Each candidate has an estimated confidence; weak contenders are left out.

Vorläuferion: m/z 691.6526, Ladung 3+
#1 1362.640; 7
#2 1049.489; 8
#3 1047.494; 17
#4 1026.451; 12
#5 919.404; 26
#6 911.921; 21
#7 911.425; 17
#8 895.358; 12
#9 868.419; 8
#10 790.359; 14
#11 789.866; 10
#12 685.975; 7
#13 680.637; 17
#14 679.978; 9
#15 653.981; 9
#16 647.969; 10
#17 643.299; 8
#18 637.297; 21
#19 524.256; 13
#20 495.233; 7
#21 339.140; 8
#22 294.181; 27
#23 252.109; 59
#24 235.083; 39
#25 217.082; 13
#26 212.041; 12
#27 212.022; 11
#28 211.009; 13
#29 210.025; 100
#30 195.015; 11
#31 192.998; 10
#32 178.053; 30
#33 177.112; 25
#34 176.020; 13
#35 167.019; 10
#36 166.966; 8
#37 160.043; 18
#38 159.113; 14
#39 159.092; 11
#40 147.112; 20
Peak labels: y1 +K = 147.112, y2 +F = 294.181, y5 +SMM = 643.299, y6 +F = 790.359, y7 +E = 919.404, y8 +K = 1047.494, y8^2+ = 524.256, y11 +DSL = 1362.640, y13^2+ +SE = 789.866, y16^2+ +SGV = 911.425, b2 +NH = 252.109, b3 +S = 339.140, b5 +GV = 495.233, b10 = 1026.451, b2-NH3 = 235.083, b9-H2O = 895.358, precursor-NH3^3+ = 685.975, int. SE = 217.082, y16^2+ iso1 = 911.921
Interpretation: NHSGVSEDSLKEFSMMFK, 0.99
PTMs: none
Chemical formula: C89H137N23O30S2
Precursor mass error: +0.8 ppm
Explained intensity: 48%
Bonds covered: 10 of 17
Protein: Spectrin alpha chain (alpha-Spec, P13395)
Position in protein: 2258-2275
Organism: Drosophila melanogaster
Order taken from the database: N1-H2, G4-V5, S6-E7, D8-L10, S14-M16

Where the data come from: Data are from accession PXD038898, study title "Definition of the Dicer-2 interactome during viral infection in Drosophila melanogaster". organism=Drosophila melanogaster. Peptides were generated by digestion with trypsin. Which instrument? Q Exactive.